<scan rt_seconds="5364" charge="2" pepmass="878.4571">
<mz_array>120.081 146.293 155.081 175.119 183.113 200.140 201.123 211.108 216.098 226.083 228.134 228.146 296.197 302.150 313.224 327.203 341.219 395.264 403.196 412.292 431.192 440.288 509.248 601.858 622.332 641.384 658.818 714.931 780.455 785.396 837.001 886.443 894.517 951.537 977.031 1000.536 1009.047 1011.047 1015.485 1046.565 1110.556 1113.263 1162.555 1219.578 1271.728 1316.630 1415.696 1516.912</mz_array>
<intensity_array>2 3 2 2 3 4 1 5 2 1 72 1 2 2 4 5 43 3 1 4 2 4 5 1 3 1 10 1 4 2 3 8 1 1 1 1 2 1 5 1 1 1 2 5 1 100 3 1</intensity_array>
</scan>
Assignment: LNIVPGFETYLGNYR (confidence 0.99)
Modified residues: none
Chemical formula: C82H122N20O23
Calculated mass: 1754.8992 Da
Mass error: +0.3 ppm
Explained intensity: 88%
Backbone bonds with an ion: 11 of 14
Source protein: Nitrogenase molybdenum-iron protein beta chain (THSYN_08875, A0A2K8U641)
Peak assignments: 175.119 is y1 | 509.248 is y4 | 622.332 is y5 | 785.396 is y6 | 886.443 is y7 | 1015.485 is y8 | 1162.555 is y9 | 1219.578 is y10 | 1316.630 is y11 | 658.818 is y11^2 | 1415.696 is y12 | 228.134 is b2 | 341.219 is b3 | 440.288 is b4 | 211.108 is b2-17 | 200.140 is a2 | 313.224 is a3 | 412.292 is a4 | 155.081 is int PG | 302.150 is int PGF | 327.203 is int NIV | 431.192 is int PGFE | 120.081 is Imm-F

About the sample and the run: Organism: Candidatus Thiodictyon syntrophicum str. Cad16. Conditions of this sample: strain: Cad16T; genome: GCA_002813775.1; material: cells from in situ dialysis bag culture; medium: autotrophic Pfennig's medium II; setting: Lake Cadagno chemocline, in situ. Enzyme used for proteolysis: trypsin. MS2 spectra: HCD, acquired on Q Exactive.